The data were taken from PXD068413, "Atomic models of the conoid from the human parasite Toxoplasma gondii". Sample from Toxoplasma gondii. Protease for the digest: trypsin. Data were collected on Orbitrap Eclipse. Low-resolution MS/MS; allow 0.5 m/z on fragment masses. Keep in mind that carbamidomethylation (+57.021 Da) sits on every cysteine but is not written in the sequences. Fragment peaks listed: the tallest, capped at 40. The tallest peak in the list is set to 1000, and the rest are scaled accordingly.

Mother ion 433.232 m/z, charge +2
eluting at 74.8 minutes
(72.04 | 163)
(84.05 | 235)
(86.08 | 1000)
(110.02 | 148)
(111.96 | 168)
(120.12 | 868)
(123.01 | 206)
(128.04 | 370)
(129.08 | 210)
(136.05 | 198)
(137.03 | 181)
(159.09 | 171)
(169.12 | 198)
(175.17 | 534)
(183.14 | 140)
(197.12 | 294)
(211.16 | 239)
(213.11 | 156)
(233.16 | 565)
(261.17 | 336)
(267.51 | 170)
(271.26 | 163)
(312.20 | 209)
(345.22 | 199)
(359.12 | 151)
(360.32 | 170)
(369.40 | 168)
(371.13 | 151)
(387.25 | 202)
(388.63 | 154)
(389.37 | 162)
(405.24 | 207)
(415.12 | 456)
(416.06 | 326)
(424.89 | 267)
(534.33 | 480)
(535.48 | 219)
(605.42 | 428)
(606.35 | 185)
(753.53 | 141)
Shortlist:
1) LFAPFDR (more likely than not, 80%)
2) something unlisted (less likely, 20%)
Interpreted peaks: 120.12 = Imm-F, 175.17 = y1+, 233.16 = a2+, 261.17 = b2+, 534.33 = y4+, 535.48 = y4+ isotope, 605.42 = y5+, 606.35 = y5+ isotope